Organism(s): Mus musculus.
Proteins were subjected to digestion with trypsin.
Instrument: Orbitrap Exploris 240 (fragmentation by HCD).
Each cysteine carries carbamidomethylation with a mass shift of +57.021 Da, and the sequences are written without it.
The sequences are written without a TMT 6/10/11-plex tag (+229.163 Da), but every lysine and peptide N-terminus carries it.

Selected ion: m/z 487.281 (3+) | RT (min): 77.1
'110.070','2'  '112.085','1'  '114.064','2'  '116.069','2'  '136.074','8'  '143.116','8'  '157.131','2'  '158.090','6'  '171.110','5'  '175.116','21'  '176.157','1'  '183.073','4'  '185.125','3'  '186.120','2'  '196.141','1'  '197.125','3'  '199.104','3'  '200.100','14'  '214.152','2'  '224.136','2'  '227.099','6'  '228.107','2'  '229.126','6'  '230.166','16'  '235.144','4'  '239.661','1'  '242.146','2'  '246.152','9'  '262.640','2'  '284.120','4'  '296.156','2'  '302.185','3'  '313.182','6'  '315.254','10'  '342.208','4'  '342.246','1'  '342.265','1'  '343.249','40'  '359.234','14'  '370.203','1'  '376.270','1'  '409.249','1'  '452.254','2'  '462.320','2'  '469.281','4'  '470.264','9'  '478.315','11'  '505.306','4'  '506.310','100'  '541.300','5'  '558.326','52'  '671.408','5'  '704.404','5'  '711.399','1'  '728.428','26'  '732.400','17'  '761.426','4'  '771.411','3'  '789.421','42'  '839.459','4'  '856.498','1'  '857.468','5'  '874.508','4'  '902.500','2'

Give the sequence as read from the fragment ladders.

Since the precursor at m/z 487.281 has charge 3+, its neutral mass is 1458.821 Da.

y series, read from the C-terminus, beginning at water plus a proton (19.018):
y1 175.116: +156.098 = R
y2 246.152: +71.036 = A
y3 359.234: +113.082 = L/I
y5 558.326: +199.092 = a gap (could be A + Q, in either order)
y6 671.408: +113.082 = L/I
y7 728.428: +57.020 = G
y8 857.468: +129.040 = E
Gap between the last y ion and the whole peptide (MH+): 602.36 = a gap that this step does not resolve

With a proton (1.007) as the starting point, the b ladder from the N-terminus reads:
b1 343.249: +342.242 = L/I with the terminal +229.16
b2 506.310: +163.061 = Y
b4 732.400: +226.090 = a gap (could be E + P, in either order)
b5 789.421: +57.021 = G
b6 902.500: +113.079 = L/I

From b 506.310, y 857.468 and the neutral mass: 97.06 = P

Reading, N- to C-terminus: LYPEGL[199.092]LAR (unresolved stretches are given as masses). L stands for leucine or isoleucine, which have the same mass.

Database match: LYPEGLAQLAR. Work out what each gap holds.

199.092 Da is AQ, whose residues add up to 199.096.
Its calculated mass is 1458.840 Da, and the precursor gives 1458.821.

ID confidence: very strong
Fragment matches: 506.310 b2+; 558.326 y5+; 789.421 b5+; 343.249 b1+; 728.428 y7+; 175.116 y1+; 732.400 b4+; 230.166 whole tag; 359.234 y3+; 200.100 int AQ; 478.315 a2+; 315.254 a1+; 246.152 y2+; 470.264 y4-NH3+; 143.116 int GL-CO; 136.074 Y immonium; 227.099 int PE; 313.182 int LAQ; 229.126 y2-NH3+; 158.090 y1-NH3+; 671.408 y6+; 704.404 a4+; 541.300 y5-NH3+; 171.110 int GL; 857.468 y8+; 874.508 a6+; 342.208 y3-NH3+; 284.120 int PEG; 761.426 a5+; 839.459 y8-H2O+; 469.281 y4-H2O+; 199.104 int PE-CO; 185.125 int LA; 771.411 b5-H2O+; 157.131 int LA-CO; 902.500 b6+; 214.152 int QL-CO; 242.146 int QL; 711.399 y7-NH3+; 112.085 R-NH3 immonium; 370.203 int GLAQ